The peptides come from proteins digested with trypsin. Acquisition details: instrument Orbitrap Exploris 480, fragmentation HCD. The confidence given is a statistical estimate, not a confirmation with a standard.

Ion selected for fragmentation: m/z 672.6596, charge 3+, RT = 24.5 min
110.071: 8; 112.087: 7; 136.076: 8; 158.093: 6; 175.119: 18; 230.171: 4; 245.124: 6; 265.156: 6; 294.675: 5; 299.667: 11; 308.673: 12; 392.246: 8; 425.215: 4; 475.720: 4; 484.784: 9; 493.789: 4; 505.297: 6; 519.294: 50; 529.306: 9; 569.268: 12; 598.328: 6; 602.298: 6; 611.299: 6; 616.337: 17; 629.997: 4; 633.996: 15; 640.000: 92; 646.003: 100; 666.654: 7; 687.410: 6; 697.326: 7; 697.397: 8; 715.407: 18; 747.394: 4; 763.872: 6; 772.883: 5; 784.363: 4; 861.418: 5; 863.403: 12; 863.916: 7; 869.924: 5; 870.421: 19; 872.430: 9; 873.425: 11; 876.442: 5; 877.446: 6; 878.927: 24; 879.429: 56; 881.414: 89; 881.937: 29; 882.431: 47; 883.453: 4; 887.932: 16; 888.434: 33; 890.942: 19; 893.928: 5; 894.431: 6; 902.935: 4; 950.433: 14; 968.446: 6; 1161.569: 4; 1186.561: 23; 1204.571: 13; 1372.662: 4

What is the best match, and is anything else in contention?
#1 (tmtpro)-SHSVPRS(ph)PSQGSYSR (firm)

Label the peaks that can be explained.
y1: 175.119
y3: 425.215
y5: 569.268
y6: 697.326
y7: 784.363
y8: 881.414
b1: 392.246
b2: 529.306
b2++: 265.156
b3: 616.337
b3++: 308.673
b4: 715.407
b6++: 484.784
y1-NH3: 158.093
y2-NH3: 245.124
y8-H2O: 863.403
y9-H3PO4: 950.433
y9-H3PO4++: 475.720
y11-H3PO4++: 602.298
y14-H3PO4++: 763.872
b3-H2O: 598.328
b3-H2O++: 299.667
b4-H2O: 697.397
b7-H3PO4++: 519.294
b12-H3PO4++: 747.394
a4: 687.410
precursor-H3PO4+++: 640.000
precursor-H2O+++: 666.654
immonium H: 110.071
immonium R-NH3: 112.087
immonium Y: 136.076

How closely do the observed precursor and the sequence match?
Error in ppm: +1.1 (calculated m/z 672.6588).